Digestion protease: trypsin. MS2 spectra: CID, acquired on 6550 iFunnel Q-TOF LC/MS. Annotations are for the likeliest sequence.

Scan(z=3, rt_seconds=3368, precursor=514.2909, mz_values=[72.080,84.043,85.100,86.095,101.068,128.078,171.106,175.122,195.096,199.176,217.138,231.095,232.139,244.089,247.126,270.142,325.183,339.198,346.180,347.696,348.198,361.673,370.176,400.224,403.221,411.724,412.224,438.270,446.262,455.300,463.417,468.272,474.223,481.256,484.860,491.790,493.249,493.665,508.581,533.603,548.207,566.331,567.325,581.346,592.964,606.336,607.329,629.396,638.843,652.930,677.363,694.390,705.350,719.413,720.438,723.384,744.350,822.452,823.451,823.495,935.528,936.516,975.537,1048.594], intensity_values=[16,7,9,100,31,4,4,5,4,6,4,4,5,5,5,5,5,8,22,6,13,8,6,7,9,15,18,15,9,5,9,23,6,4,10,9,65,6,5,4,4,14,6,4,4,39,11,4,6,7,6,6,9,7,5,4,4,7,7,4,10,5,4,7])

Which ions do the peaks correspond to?
175.122 y1 +R; 232.139 y2 +G; 346.180 y3 +N; 493.249 y4 +F; 247.126 y4++; 606.336 y5 +L; 719.413 y6 +L; 975.537 y8 +QQ; 438.270 b4; 566.331 b5 +Q; 694.390 b6 +Q; 822.452 b7 +Q; 935.528 b8 +L; 1048.594 b9 +L; 677.363 b6-NH3; 72.080 imm. V; 86.095 imm. L/I; 823.451 b7 M+1

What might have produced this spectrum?
VPLQQQQLLFNGR
Confidence: very high